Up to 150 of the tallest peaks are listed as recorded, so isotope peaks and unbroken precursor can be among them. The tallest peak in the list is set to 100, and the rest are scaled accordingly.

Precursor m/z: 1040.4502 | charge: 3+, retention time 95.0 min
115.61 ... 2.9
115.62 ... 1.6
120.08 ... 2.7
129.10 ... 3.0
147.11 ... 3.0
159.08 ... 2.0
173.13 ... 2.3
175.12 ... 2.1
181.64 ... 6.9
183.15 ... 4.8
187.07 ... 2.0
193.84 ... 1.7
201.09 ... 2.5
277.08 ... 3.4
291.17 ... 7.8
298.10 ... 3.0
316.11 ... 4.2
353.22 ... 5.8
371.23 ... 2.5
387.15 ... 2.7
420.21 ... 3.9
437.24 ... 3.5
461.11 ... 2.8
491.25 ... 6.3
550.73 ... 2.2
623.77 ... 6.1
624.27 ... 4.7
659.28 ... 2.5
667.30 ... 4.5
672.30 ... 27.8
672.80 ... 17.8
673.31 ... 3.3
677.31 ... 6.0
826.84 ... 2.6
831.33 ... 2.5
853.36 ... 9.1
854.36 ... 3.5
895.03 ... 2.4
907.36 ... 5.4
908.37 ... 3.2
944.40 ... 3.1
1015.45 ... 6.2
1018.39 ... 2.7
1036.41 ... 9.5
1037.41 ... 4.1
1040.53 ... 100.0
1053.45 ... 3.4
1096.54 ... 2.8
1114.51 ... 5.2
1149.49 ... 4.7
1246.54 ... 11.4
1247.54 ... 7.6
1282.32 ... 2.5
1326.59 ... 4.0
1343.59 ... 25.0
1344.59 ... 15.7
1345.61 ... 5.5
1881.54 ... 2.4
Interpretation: LGLSIDDDDAVEADAEM[Oxidation]PPLEDDADAEGSK
Probability correct: 0.90
Modifications: oxidation on M17; Precursor mass error: -0.3 ppm; Explained intensity: 55%; Backbone bonds with an ion: 14 of 29; Precursor neutral mass: 3118.329 Da; Stretches of unproven order: L1-S4, I5-D9, E12-M17, A24-D25, G28-S29
Explained peaks: y1 (147.11), y3 (291.17), y4 (420.21), y5 (491.25), y7 (677.31), y9 (907.36), y10 (1036.41), y11 (1149.49), y12 (1246.54), y12^2+ (623.77), y13 (1343.59), y13^2+ (672.30), b4 (371.23), b9 (944.40), b10 (1015.45), b11 (1114.51), y1-H2O (129.10), y10-H2O (1018.39), y13-NH3 (1326.59), b4-H2O (353.22), internal DA-CO (159.08), internal DA (187.07), internal EA (201.09), internal EM[Oxidation] (277.08), internal EAD-H2O (298.10), internal EAD (316.11), internal EADA (387.15), internal DDDD (461.11), y12^2+ isotope (624.27), y13^2+ isotope (672.80), y10 isotope (1037.41), y12 isotope (1247.54), y13 isotope (1344.59)

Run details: Material from Arabidopsis thaliana was analysed. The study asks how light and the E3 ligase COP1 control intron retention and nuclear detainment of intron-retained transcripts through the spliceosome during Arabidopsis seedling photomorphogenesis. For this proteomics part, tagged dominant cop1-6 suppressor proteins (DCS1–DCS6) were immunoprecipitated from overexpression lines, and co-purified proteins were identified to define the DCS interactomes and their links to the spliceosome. Sample conditions: genotype: DCS2 overexpression (YFP tag); treatment: immunoprecipitation bait DCS2 (YFP tag). Peptides were produced with trypsin as the protease. Which instrument and fragmentation? Orbitrap Fusion and HCD.